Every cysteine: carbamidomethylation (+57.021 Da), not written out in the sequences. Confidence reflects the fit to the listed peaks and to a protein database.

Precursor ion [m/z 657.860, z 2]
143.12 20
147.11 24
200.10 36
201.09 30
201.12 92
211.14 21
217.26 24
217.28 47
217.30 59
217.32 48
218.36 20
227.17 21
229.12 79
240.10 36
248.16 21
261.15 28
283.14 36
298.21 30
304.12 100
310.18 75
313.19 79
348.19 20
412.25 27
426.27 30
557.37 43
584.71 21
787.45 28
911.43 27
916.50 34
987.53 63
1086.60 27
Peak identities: y(1) +K 147.11, y(2) +T 248.16, y(5) +PIV 557.37, y(7) +ET 787.45, y(8) +E 916.50, y(9) +A 987.53, y(10) +V 1086.60, b(2) +EV 229.12, b(3)-H2O 310.18, a(2) 201.12
Likeliest peptide: EVVAEETPIVTK (99%)
Mods: none; Explained intensity: 39%; Source protein: A-kinase anchoring protein 12 (AKAP12, A0A3Q1MSB2)

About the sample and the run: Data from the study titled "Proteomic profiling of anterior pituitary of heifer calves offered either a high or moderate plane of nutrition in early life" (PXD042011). Taxonomy: Bos taurus. The sample: material: anterior pituitary; time: 21 weeks of age. The peptides result from digestion with trypsin. Run on Q Exactive HF, fragmented with HCD.